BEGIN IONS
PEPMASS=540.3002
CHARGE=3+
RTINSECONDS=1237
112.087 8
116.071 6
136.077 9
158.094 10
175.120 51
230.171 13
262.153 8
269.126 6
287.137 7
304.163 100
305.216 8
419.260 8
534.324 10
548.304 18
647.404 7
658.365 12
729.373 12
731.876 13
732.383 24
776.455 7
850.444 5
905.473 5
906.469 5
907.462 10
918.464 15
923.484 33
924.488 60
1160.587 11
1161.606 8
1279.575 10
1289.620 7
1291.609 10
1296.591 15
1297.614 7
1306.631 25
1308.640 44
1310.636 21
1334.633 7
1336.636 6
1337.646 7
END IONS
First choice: (+304.21)-NEYGK(+304.21)DER
P(correct): 90%
Error: +11.1 ppm
Cleavages seen: 4 of 7
Neutral mass: 1617.879 Da
Interpreted peaks: immonium R-NH3 at 112.09, immonium Y at 136.08, y1-NH3 at 158.09, y1 at 175.12, y2-NH3 at 287.14, y2 at 304.16, intact tag at 305.22, b1 at 419.26, b2 at 548.30, b6 2+ at 658.37

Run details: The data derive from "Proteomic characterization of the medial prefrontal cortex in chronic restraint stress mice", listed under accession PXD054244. This sample is of Mus musculus origin. Enzyme used for proteolysis: trypsin. MS instrument: Orbitrap Fusion Lumos.